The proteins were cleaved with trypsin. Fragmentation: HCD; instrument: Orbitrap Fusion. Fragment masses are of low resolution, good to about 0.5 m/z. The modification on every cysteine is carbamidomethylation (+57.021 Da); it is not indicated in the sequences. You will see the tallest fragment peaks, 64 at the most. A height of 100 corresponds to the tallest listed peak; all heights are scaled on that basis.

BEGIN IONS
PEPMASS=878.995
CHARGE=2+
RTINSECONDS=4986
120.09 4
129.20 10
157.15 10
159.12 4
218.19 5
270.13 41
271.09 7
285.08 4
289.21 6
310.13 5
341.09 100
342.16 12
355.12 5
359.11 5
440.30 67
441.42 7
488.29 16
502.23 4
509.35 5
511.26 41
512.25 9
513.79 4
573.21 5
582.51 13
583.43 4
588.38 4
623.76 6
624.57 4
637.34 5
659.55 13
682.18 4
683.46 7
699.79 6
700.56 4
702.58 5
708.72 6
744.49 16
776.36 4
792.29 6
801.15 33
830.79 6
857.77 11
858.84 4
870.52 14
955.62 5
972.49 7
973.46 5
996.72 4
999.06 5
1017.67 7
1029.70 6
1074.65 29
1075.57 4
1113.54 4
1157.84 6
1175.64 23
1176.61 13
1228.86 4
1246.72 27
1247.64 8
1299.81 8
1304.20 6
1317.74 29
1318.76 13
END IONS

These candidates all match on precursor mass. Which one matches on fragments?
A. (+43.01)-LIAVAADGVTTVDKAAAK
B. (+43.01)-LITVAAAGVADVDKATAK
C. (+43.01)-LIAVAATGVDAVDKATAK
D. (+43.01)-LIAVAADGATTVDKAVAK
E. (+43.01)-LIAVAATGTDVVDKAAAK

Answer: E

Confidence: good, 90%
Labelled peaks: 218.19 y2; 289.21 y3; 488.29 y5; 702.58 y7; 1017.67 y10; 509.35 y10^2; 1074.65 y11; 1175.64 y12; 588.38 y12^2; 1246.72 y13; 1317.74 y14; 659.55 y14^2; 744.49 y16^2; 801.15 y17^2; 157.15 b1; 270.13 b2; 341.09 b3; 440.30 b4; 511.26 b5; 582.51 b6; 683.46 b7; 1299.81 y14-H2O; 129.20 a1 or y1-H2O; 441.42 b4 isotope; 512.25 b5 isotope; 583.43 b6 isotope; 1075.57 y11 isotope; 1176.61 y12 isotope; 1247.64 y13 isotope; 1318.76 y14 isotope